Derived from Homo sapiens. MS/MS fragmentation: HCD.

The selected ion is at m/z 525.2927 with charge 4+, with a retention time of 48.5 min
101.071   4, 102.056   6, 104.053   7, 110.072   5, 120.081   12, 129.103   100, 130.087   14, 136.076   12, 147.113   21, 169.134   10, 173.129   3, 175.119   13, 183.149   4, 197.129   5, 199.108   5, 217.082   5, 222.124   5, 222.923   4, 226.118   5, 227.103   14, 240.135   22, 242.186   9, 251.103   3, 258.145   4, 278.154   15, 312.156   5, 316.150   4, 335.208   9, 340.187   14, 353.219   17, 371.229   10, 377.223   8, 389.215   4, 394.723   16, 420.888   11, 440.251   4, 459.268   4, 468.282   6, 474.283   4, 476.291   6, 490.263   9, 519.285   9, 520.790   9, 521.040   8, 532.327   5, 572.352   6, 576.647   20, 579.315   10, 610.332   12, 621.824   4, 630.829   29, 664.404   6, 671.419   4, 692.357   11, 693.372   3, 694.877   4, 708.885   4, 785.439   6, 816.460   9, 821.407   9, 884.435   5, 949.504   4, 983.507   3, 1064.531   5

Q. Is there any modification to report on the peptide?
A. No reportable modification.

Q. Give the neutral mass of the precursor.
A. Result 2097.142 Da; calc: (m/z − 1.00728) × 4.

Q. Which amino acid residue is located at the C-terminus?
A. Lysine, symbol K.

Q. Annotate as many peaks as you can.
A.
147.113  y1
278.154  y2
377.223  y3
476.291  y4
821.407  y7
949.504  y8
1064.531  y9
630.829  y11^2+
420.888  y11^3+
694.877  y12^2+
576.647  y15^3+
258.145  b2
371.229  b3
468.282  b4
129.103  y1-H2O
130.087  y1-NH3
459.268  y4-NH3
621.824  y11-H2O^2+
240.135  b2-H2O
353.219  b3-H2O
579.315  b5-H2O
102.056  a1
520.790  precursor-H2O^4+
521.040  precursor-NH3^4+
169.134  internal PV-CO
197.129  internal PV
199.108  internal PE-CO
217.082  internal ES
227.103  internal PE
242.186  internal KL
312.156  internal PVD
316.150  internal SEV
340.187  internal LPE
440.251  internal KPVD
664.404  internal PELKPV
104.053  immonium M

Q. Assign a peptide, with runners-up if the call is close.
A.
- EKLPELKPVDKESEVVMK - almost certain

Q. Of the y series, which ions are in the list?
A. y1, y2, y3, y4, y7, y8, y9, y11, y12 and y15.

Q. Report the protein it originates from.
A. ATP-binding cassette sub-family F member 3 (ABCF3, Q9NUQ8), residues 462 to 479.

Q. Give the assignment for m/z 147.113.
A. m/z 147.113 is due to y1, that is, the last residue (K), charge 1+.

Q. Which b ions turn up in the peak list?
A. b2, b3 and b4.